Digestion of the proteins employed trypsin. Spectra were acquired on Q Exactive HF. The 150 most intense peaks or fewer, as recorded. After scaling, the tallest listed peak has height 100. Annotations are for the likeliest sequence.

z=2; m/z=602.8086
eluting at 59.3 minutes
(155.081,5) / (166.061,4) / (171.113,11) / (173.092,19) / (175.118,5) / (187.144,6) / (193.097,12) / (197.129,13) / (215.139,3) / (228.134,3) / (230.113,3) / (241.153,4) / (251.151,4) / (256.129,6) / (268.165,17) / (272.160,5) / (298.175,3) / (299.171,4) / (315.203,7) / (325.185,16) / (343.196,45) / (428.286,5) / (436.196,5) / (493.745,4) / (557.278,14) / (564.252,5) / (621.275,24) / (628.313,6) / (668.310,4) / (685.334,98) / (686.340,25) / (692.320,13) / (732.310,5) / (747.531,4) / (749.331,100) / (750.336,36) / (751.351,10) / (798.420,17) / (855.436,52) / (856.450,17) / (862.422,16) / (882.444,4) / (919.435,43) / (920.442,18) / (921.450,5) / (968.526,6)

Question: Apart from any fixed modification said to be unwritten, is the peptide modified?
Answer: Yes - oxidation on M10.

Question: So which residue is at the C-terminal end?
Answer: R, that is, arginine.

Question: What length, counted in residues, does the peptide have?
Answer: Peptide length = 12 residues.

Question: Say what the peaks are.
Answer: y_1 at 175.118, y_3 at 436.196, y_4 at 564.252, y_5 at 621.275, y_6 at 692.320, y_7 at 749.331, y_8 at 862.422, y_9 at 919.435, b_2 at 173.092, b_4 at 343.196, y_5-CH4SO at 557.278, y_6-CH4SO at 628.313, y_7-CH4SO at 685.334, y_7-NH3 at 732.310, y_8-CH4SO at 798.420, y_9-CH4SO at 855.436, y_10-CH4SO at 968.526, b_2-H2O at 155.081, b_3-H2O at 268.165, b_4-H2O at 325.185, a_4 at 315.203, internal LG at 171.113, internal TL-CO at 187.144, internal TL-H2O at 197.129, internal TL at 215.139, internal GIG at 228.134, internal TLG at 272.160, internal GIGA at 299.171, y_7-CH4SO iso1 at 686.340, y_7 iso1 at 750.336, y_9 iso1 at 920.442, y_9 iso2 at 921.450

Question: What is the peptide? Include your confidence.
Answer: {"ATLGIGAGQM(ox)NR": "confident, 99%"}

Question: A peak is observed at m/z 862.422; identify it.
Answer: Identity of m/z 862.422: y_8 - the last 8 residues (IGAGQMNR), charge 1+.

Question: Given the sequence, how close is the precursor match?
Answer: Calculated m/z: 602.8088; error: -0.3 ppm.

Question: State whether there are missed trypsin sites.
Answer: No.

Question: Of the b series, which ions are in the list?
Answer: b2 and b4.